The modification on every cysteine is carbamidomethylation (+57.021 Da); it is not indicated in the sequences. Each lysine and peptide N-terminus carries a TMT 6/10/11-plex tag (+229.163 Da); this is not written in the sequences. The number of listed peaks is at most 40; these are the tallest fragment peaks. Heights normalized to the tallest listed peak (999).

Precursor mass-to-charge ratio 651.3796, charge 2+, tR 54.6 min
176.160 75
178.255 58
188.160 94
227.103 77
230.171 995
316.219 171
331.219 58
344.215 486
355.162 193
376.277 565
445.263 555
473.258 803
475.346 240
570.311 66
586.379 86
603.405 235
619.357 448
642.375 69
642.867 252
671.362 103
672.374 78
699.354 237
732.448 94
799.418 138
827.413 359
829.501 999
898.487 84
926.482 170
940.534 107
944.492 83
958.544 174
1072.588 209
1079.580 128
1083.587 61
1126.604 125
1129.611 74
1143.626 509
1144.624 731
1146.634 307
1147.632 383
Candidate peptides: {"NEPEQVK": "confident"}
Calculated monoisotopic mass: 1300.7393 Da
Precursor error: +4.1 ppm
Explained intensity: 68%
Bonds covered: 6 of 6
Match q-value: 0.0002
Precursor neutral mass: 1300.745 Da
Order not shown by the fragments: none
Annotated peaks:
| m/z | ion |
|---|---|
| 227.103 | EP internal |
| 230.171 | intact tag |
| 316.219 | a1 |
| 344.215 | b1 |
| 355.162 | PEQ internal |
| 376.277 | y1 |
| 445.263 | a2 |
| 473.258 | b2 |
| 475.346 | y2 |
| 570.311 | b3 |
| 586.379 | y3-17 |
| 603.405 | y3 |
| 642.375 | precursor-18^2+ |
| 642.867 | precursor-17^2+ |
| 671.362 | a4 |
| 699.354 | b4 |
| 732.448 | y4 |
| 799.418 | a5 |
| 827.413 | b5 |
| 829.501 | y5 |
| 898.487 | a6 |
| 926.482 | b6 |
| 940.534 | y6-18 |
| 958.544 | y6 |

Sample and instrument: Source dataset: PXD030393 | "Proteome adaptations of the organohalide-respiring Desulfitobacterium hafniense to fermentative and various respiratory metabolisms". The sample was obtained from Desulfitobacterium hafniense DCB-2. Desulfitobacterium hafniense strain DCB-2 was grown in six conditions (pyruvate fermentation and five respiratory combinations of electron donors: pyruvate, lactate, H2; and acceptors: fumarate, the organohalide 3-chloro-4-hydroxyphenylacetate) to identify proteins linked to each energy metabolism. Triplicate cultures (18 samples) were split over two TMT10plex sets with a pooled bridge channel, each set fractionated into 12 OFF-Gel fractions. Conditions of this sample: strain: DCB-2; material: cells; extract: OFF-Gel peptide fraction; fraction: 02. The digestion used trypsin. Fragmentation was carried out by HCD, with Orbitrap Fusion Lumos as the instrument.